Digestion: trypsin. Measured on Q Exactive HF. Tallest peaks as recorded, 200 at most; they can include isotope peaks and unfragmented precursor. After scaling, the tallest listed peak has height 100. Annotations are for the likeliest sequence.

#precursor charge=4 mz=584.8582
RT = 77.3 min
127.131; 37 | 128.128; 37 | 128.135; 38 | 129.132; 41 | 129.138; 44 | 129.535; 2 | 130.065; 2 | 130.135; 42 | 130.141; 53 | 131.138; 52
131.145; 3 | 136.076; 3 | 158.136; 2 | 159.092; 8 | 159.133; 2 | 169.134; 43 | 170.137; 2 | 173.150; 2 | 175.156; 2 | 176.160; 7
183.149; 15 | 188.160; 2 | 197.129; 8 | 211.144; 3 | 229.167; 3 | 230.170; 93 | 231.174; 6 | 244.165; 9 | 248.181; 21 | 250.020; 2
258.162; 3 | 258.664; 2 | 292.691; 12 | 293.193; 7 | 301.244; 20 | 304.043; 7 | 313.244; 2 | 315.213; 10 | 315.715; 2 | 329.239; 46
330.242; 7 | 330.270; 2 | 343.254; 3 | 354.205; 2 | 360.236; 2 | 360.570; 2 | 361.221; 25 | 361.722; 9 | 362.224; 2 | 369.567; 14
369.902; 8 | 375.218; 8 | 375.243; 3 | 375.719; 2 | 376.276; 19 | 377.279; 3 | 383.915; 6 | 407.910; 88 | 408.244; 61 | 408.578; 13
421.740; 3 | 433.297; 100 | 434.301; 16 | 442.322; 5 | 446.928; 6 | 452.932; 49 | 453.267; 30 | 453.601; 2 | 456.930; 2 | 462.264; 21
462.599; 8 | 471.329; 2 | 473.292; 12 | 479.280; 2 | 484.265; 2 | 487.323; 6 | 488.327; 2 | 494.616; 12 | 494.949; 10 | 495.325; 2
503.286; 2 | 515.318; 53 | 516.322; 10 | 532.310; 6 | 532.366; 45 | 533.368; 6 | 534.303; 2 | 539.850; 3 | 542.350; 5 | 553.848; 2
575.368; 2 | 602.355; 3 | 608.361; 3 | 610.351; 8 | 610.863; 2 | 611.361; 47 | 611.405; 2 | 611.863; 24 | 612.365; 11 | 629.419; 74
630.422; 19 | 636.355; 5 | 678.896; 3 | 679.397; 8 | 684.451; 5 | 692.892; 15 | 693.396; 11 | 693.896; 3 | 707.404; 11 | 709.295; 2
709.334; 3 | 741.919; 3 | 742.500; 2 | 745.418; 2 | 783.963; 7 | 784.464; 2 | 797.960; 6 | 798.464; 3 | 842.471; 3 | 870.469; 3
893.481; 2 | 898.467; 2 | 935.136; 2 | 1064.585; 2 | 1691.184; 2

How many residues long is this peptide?
Length: 14 residues.

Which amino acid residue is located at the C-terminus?
K (lysine).

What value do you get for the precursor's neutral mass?
2335.404 Da, the result of (m/z minus 1.00728) times 4.

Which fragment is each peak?
y2 = 433.297, intact tag = 230.170, b6 3+ = 407.910, y4 = 629.419, b6 3+ isotope = 408.244, b2 = 515.318, tag reporter = 130.141, tag reporter = 131.138, b6 2+ = 611.361, b1 = 329.239, y3 = 532.366, tag reporter = 129.138, int. PV-CO = 169.134, tag reporter = 130.135, tag reporter = 129.132, tag reporter = 128.135, tag reporter = 128.128, tag reporter = 127.131, b6 2+ isotope = 611.863, b7 3+ = 462.264, a1 = 301.244, y1 = 376.276, y4 isotope = 630.422, y2 isotope = 434.301, b7 2+ = 692.892, int. PL-CO = 183.149, b5 3+ = 369.567, b6 3+ 2nd isotope = 408.578, b8 3+ = 494.616, int. K(+229.16)D = 473.292, int. PHK(+229.16)D = 707.404, b6 2+ 2nd isotope = 612.365, b7 2+ isotope = 693.396, b2 isotope = 516.322, y4 2+ = 315.213, b8 3+ isotope = 494.949, int. PV = 197.129, int. HK(+229.16)D = 610.351, b4 2+ = 375.218, b5 3+ isotope = 369.902, b7 3+ isotope = 462.599, immonium W = 159.092, b1 isotope = 330.242, a2 = 487.323, y3 isotope = 533.368, b9 2+ = 797.960, intact tag isotope = 231.174, b9 3+ = 532.310, int. K(+229.16)DY = 636.355, b9 2+ isotope = 798.464, b11 3+ = 602.355, int. PL = 211.144, y1 isotope = 377.279, tag reporter = 131.145, int. PHK(+229.16)DY = 870.469, b7 2+ 2nd isotope = 693.896, immonium Y = 136.076, a2 isotope = 488.327, y4 2+ isotope = 315.715, y5 = 742.500, y4-H2O = 611.405, b5 2+ = 553.848, int. PV-CO isotope = 170.137, int. HK(+229.16) = 495.325, b4 2+ isotope = 375.719

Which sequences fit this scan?
1. (+229.16)-VWPHK(+229.16)DYPLIPVGK(+229.16) [99%]

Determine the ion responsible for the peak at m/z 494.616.
The ion at m/z 494.616 is b8 3+, corresponding to the first 8 residues (VWPHKDYP), charge 3+.

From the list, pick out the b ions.
b1, b2, b4, b5, b6, b7, b8, b9 and b11.